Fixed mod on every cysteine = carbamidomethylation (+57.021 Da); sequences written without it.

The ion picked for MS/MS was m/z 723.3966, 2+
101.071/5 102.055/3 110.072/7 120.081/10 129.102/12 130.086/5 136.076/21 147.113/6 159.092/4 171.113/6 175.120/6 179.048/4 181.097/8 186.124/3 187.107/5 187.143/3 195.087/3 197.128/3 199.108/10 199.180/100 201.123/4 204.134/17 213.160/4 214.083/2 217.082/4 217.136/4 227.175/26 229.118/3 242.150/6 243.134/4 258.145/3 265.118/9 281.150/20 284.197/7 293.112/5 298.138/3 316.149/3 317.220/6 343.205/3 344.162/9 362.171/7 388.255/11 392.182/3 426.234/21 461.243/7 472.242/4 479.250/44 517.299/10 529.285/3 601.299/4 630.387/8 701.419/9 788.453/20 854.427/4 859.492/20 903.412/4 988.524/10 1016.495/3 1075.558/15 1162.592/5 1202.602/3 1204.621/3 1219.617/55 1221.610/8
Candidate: LIGSSEASAIEAIGK [99%]
Molecular formula: C62H108N16O23
Theoretical neutral mass: 1444.7773 Da
Explained intensity: 60%
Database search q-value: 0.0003
From protein: Band 7 domain-containing protein (NEMVEDRAFT_v1g189130, A7SF43)
Location: 321-335
Observed mass: 1444.779 Da
Order not fixed by the main ion series: none
Peaks accounted for: 199.180: a2, 1219.617: y13, 227.175: b2, 788.453: y8, 859.492: y9, 204.134: y2, 1075.558: y11, 129.102: y1-H2O, 388.255: y4, 517.299: y5, 988.524: y10, 701.419: y7, 630.387: y6, 284.197: b3, 147.113: y1, 242.150: int(AIG), 171.113: int(IG), 317.220: y3, 187.107: y2-NH3, 1162.592: y12, 130.086: y1-NH3, 217.082: int(SE), 243.134: int(IE), 601.299: y13-H2O(2+), 258.145: int(IGS), 529.285: y11-H2O(2+), 186.124: y2-H2O, 1202.602: y13-NH3, 102.055: E immonium

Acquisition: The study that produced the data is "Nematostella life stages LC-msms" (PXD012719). The specimen is from Nematostella vectensis. The proteins underwent trypsin digestion. Measured on Q Exactive. Where isotope peaks gave a fragment's charge, it was converted to its singly charged m/z.